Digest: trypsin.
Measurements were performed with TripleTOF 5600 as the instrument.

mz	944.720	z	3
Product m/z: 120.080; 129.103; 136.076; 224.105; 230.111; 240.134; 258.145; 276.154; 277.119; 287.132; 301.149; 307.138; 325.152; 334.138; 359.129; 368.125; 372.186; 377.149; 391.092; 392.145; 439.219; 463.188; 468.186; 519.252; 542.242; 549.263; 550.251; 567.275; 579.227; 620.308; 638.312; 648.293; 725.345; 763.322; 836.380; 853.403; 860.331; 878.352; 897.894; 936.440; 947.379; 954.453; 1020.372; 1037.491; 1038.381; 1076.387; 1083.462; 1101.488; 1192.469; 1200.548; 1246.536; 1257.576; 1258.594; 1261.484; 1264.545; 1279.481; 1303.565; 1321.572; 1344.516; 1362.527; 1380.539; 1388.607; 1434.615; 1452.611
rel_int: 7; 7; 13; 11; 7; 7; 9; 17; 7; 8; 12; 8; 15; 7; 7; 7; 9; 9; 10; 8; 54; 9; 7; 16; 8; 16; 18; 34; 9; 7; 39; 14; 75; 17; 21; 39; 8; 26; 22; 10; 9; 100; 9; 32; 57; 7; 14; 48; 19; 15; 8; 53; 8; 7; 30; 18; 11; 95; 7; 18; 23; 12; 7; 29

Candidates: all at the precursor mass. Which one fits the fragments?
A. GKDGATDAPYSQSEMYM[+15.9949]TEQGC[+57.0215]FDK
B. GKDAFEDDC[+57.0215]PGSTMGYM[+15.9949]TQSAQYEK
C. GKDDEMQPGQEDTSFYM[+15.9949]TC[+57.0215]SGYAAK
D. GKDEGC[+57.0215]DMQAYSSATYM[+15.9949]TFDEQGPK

GKDAFEDDC[+57.0215]PGSTMGYM[+15.9949]TQSAQYEK (B). b and y ions matched in the spectrum: 1 for A, 22 for B, 1 for C and 1 for D.

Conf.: firm, 99%
Identified fragments: 120.080 is imm. F; 129.103 is y1-H2O; 136.076 is imm. Y; 258.145 is y2-H2O; 276.154 is y2; 277.119 is int(FE); 287.132 is int(QSA); 301.149 is b3; 334.138 is int(DAF); 368.125 is int(GYM[+15.9949]); 372.186 is b4; 377.149 is int(M[+15.9949]TQ); 391.092 is int(DDC[+57.0215]); 392.145 is int(FED); 439.219 is y3; 519.252 is b5; 542.242 is y9-H2O²⁺; 549.263 is y4-H2O; 550.251 is y4-NH3; 567.275 is y4; 620.308 is y5-H2O; 638.312 is y5; 648.293 is b6; 725.345 is y6; 763.322 is b7; 836.380 is y7-NH3; 853.403 is y7; 860.331 is b8-H2O; 878.352 is b8; 897.894 is y16²⁺; 936.440 is y8-H2O; 954.453 is y8; 1020.372 is b9-H2O; 1037.491 is y9-CH4SO; 1038.381 is b9; 1083.462 is y9-H2O; 1101.488 is y9; 1192.469 is b11; 1200.548 is y10-CH4SO; 1246.536 is y10-H2O; 1257.576 is y11-CH4SO; 1261.484 is b12-H2O; 1264.545 is y10; 1279.481 is b12; 1303.565 is y11-H2O; 1321.572 is y11; 1362.527 is b13-H2O; 1380.539 is b13; 1388.607 is y12-CH4SO; 1434.615 is y12-H2O; 1452.611 is y12